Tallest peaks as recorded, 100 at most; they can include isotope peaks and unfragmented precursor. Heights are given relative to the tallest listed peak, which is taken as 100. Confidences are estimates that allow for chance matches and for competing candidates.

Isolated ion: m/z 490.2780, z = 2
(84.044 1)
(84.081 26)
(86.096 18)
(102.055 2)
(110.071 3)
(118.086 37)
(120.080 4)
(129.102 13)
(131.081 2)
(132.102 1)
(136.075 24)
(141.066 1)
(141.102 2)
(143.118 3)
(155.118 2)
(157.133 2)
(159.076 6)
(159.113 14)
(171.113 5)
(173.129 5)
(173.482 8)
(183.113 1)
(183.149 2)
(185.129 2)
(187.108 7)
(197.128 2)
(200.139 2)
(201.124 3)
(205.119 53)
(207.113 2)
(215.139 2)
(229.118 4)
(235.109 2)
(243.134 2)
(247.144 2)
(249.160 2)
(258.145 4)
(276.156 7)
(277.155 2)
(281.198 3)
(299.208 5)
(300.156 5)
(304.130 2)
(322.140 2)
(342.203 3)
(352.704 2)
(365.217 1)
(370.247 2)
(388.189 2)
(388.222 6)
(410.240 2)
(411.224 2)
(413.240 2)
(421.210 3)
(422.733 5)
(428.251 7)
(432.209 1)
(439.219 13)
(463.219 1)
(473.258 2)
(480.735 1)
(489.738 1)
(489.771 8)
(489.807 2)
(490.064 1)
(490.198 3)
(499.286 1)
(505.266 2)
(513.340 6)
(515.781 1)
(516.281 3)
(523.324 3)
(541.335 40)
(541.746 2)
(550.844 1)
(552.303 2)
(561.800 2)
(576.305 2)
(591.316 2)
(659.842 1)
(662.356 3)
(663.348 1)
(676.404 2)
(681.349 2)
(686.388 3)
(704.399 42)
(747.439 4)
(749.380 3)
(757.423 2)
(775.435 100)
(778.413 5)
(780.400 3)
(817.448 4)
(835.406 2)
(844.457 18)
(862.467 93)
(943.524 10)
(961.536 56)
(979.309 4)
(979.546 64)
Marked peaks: 84.04: Imm-E-H2O | 84.08: Imm-K-NH3 | 86.10: Imm-L/I | 102.06: Imm-E | 118.09: y1 | 131.08: internal-AS-CO | 136.08: Imm-Y | 141.07: internal-AS-H2O | 143.12: internal-AV-CO | 159.08: internal-AS | 171.11: internal-AV | 183.11: b2-NH3 | 187.11: y2-H2O | 200.14: b2 | 201.12: internal-VE-CO | 205.12: y2 | 207.11: internal-YA-CO | 215.14: internal-EI-CO | 229.12: internal-VE | 235.11: internal-YA | 243.13: internal-EI | 249.16: internal-IY-CO | 258.15: y3-H2O | 276.16: y3 | 277.16: internal-IY | 281.20: b3-H2O | 299.21: b3 | 300.16: internal-AVE | 304.13: internal-YAS-H2O | 322.14: internal-YAS | 342.20: internal-VEI | 352.70: b6++ | 388.22: b7++ | 410.24: b4-H2O | 411.22: b4-NH3 | 413.24: internal-AVEI | 421.21: y4-H2O | 422.73: b8-H2O++ | 428.25: b4 | 439.22: y4 | 505.27: internal-VEIY | 513.34: a5 | 523.32: b5-H2O | 541.34: b5 | 552.30: y5 | 676.40: a6 | 681.35: y6 | 686.39: b6-H2O | 704.40: b6 | 747.44: a7 | 757.42: b7-H2O | 775.44: b7 | 844.46: b8-H2O | 862.47: b8 | 979.55: prec
Leading candidate: KAVEIYASV (99%)
Modified residues: none
Elemental formula: C45H74N10O14
Calculated mass: 978.5386 Da
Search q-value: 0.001
Protein match: Laminin subunit gamma-1 (LAMC1, P11047)
Taxon: Homo sapiens
Neutral mass: 978.541 Da

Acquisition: Sample origin: Homo sapiens. The spectra come from peptides that were not subjected to protease digestion. Recorded on Orbitrap Fusion.